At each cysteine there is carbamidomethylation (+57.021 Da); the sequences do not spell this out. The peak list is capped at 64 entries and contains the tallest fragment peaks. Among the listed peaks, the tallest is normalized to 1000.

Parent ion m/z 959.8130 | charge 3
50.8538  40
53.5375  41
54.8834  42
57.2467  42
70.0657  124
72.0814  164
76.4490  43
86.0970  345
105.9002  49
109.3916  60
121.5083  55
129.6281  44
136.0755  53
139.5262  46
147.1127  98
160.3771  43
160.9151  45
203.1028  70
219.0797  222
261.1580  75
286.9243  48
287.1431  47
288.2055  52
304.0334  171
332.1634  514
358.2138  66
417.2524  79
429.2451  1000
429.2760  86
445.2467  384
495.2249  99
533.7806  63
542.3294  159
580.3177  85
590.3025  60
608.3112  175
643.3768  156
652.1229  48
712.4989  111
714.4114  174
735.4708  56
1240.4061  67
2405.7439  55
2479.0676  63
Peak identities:
mz,ion
147.1127,y1
429.2451,y4
542.3294,y5
643.3768,y6
714.4114,y7
219.0797,b2
332.1634,b3
445.2467,b4
608.3112,b5
590.3025,b5-H2O
417.2524,a4
580.3177,a5
261.1580,internal IF
358.2138,internal MLI
70.0657,P immonium
72.0814,V immonium
86.0970,L/I immonium
136.0755,Y immonium
Likeliest peptide: SMLIYPIFISDDPDAEQEVATLPGQK
Certainty: probable
Mods: none | Calculated monoisotopic mass: 2876.4154 Da | Precursor error: +0.6 ppm | Protein: Delta-aminolevulinic acid dehydratase (CNAG_00345, J9VIS9) | Species: Cryptococcus neoformans | Order not shown by the fragments: S1-M2, P6-V19, P23-Q25

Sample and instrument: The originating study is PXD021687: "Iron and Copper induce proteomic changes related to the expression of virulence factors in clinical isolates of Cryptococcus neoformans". Organism(s): Cryptococcus neoformans VNI. The sample: strain: clinical isolate 2807 (VNI); material: cytoplasmic protein extract of yeast cells; medium: minimal medium. Protease for the digest: trypsin. MS used: Q Exactive HF.